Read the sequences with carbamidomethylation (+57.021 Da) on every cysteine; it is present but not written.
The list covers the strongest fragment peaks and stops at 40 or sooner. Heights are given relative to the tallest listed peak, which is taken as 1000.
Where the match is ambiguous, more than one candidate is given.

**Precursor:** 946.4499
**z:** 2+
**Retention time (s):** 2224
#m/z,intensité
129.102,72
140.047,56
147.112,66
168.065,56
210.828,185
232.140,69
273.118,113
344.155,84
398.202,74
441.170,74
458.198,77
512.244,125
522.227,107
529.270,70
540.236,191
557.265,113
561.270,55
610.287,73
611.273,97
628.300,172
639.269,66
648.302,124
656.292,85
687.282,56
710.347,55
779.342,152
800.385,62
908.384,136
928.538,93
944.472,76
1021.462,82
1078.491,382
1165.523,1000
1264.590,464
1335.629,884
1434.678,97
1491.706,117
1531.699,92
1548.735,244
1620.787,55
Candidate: ASNAGGVAVSGLEMSQNSGR, very high, 99%
Modified residues: none
Theoretical neutral mass: 1890.8854 Da
Matched intensity: 79%
Bond coverage: 14 of 19
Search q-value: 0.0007
Explained peaks:
* 232.14 = y2
* 561.27 = y5
* 648.30 = y6
* 779.34 = y7
* 908.38 = y8
* 1021.46 = y9
* 1078.49 = y10
* 1165.52 = y11
* 1264.59 = y12
* 1335.63 = y13
* 1491.71 = y15
* 1548.74 = y16
* 273.12 = b3
* 344.16 = b4
* 458.20 = b6
* 557.27 = b7
* 628.30 = b8
* 1531.70 = y16-NH3
* 441.17 = b6-NH3
* 540.24 = b7-NH3
* 610.29 = b8-H2O
* 611.27 = b8-NH3
* 710.35 = b9-NH3
* 529.27 = a7

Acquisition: organism=Actinia fragacea. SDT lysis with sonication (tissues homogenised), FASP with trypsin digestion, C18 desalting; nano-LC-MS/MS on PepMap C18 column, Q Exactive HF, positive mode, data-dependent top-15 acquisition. Sample details: extract: SDT buffer protein extract, trypsin digest. Cleavage enzyme: trypsin. The instrument was Q Exactive HF, and the fragmentation method was HCD.